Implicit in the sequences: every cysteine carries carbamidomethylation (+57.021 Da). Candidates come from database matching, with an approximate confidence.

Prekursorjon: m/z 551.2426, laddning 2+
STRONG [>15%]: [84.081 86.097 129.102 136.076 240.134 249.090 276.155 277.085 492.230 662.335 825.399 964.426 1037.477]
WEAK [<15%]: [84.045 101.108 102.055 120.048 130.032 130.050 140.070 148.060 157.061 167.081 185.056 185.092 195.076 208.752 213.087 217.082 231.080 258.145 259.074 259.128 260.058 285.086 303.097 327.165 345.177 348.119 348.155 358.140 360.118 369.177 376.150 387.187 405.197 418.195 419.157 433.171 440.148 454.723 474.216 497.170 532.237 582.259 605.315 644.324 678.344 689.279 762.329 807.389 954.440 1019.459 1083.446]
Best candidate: M(+15.99)EYGLSEKE (confident, 99%)
Formula: C46H72N10O19S; Explained intensity: 60%; Protein: Peptidyl-prolyl cis-trans isomerase FKBP5 (FKBP5, Q13451); Position in protein: 300-308; Residues the ladder does not order: M1-E2
Assignments: y1 (148.060) | y2 (276.155) | y3 (405.197) | y4 (492.230) | y5 (605.315) | y6 (662.335) | y7 (825.399) | b2 (277.085) | b3 (440.148) | b4 (497.170) | y1-H2O (130.050) | y2-H2O (258.145) | y2-NH3 (259.128) | y3-H2O (387.187) | y4-H2O (474.216) | y6-H2O (644.324) | y7-H2O (807.389) | b2-CH4SO (213.087) | b2-H2O (259.074) | b3-CH4SO (376.150) | b4-CH4SO (433.171) | b7-CH4SO (762.329) | a1 (120.048) | a2 (249.090) | int SE (217.082) | int SEK-H2O (327.165) | int SEK (345.177) | Imm-E-H2O (84.045) | Imm-K-NH3 (84.081) | Imm-L/I (86.097) | Imm-K (101.108) | Imm-E (102.055) | Imm-Y (136.076)

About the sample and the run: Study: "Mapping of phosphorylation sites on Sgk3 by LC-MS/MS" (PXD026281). The biological material was derived from Homo sapiens. Digest: Glu-C. The instrument used was Q Exactive. Fragments with a clear isotope pattern were recalculated as singly charged ions.